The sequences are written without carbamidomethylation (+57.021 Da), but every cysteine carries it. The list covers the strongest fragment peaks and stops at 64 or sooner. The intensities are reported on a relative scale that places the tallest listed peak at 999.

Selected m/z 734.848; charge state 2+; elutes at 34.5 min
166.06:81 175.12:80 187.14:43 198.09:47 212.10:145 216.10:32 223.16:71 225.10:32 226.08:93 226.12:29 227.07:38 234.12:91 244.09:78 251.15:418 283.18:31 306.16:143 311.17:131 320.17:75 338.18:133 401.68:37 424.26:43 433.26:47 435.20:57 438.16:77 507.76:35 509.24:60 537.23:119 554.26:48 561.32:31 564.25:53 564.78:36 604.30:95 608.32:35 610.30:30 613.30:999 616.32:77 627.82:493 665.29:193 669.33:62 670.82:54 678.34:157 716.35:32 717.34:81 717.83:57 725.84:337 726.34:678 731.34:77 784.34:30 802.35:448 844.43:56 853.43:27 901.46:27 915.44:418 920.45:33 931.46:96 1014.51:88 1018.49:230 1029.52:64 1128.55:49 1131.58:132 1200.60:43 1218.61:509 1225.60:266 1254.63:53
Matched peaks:
175.12	y1
212.10	internal PN
216.10	a2
226.08	b2-H2O
227.07	b2-NH3
244.09	b2
306.16	y2
311.17	internal PNV
401.68	y6 2+
424.26	internal PNVL
435.20	y3
438.16	b4-NH3
507.76	y8 2+
509.24	b9-NH3 2+
537.23	b5-NH3
554.26	b5
561.32	internal PNVLH
564.25	y4
564.78	y9 2+
604.30	y10-H2O 2+
613.30	y10 2+
665.29	y5
670.82	y11 2+
725.84	precursor-H2O 2+
726.34	precursor-NH3 2+
784.34	y6-H2O
802.35	y6
915.44	y7
1014.51	y8
1128.55	y9
1225.60	y10
Sequence: QDPNVLHTEEMR
Posterior probability: 99%
Elemental formula: C60H97N19O22S | Theoretical neutral mass: 1467.6776 Da | Matched intensity: 59% | Organism: Cricetulus griseus | Observed mass: 1467.681 Da | Order taken from the database: none
Probably co-isolated: LHSISSIDVNGGNR, 2+, precursor 734.88. Ions: b2 251.15, b3 338.18, y6 616.32, y7 731.34, y8 844.43, y9 931.46, y10 1018.49, y11 1131.58, y12 1218.61

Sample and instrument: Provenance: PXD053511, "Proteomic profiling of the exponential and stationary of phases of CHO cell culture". Biological source: Cricetulus griseus. The sample: strain: CHO-K1GS (non-antibody producing); material: cell pellet; medium: CD FortiCHO with 4 mM L-glutamine; treatment: cycloheximide before harvest; dose: 100 µg/ml for 5 min; time: 96 h (exponential phase). Protease for the digest: trypsin. Spectra were recorded on Orbitrap Eclipse using HCD fragmentation.